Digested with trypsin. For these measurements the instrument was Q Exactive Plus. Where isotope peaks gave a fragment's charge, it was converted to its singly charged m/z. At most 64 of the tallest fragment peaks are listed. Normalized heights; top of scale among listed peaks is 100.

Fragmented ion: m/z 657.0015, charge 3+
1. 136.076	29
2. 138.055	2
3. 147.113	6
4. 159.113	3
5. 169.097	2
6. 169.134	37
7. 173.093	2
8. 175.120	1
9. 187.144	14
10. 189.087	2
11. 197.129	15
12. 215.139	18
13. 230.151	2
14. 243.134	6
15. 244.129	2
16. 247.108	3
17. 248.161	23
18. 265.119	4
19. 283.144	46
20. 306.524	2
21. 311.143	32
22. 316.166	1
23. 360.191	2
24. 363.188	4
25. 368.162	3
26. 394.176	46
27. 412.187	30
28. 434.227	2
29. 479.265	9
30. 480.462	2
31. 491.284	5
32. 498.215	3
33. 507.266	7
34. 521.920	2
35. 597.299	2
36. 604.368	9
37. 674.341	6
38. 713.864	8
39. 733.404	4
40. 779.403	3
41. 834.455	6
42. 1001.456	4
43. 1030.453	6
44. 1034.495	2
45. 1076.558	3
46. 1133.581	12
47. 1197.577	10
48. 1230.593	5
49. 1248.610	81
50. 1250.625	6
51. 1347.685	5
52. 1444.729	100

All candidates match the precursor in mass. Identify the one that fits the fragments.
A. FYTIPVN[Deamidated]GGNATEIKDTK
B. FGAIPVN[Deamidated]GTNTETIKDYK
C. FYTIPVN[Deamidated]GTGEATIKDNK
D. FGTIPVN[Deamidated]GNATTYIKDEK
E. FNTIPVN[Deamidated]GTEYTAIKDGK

A, FYTIPVN[Deamidated]GGNATEIKDTK. Count of matched b and y ions: 16 for A, 1 for B, 10 for C, 1 for D and 1 for E.

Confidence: 99%
Peaks accounted for: 136.08 is Imm-Y | 147.11 is y1 | 169.13 is int PV-CO | 173.09 is y3-H2O^2 | 187.14 is int TI-CO | 197.13 is int PV | 215.14 is int TI | 230.15 is y2-H2O | 243.13 is int EI | 244.13 is int KD | 247.11 is int YT-H2O | 248.16 is y2 | 265.12 is int YT | 283.14 is a2 | 311.14 is b2 | 363.19 is y3 | 394.18 is b3-H2O | 412.19 is b3 | 491.28 is y4 | 507.27 is b4-H2O | 604.37 is y5 | 674.34 is y13^2 | 713.86 is y14-H2O^2 | 733.40 is y6 | 779.40 is y15^2 | 834.46 is y7 | 1076.56 is y10 | 1133.58 is y11 | 1230.59 is y12-H2O | 1248.61 is y12 | 1347.69 is y13 | 1444.73 is y14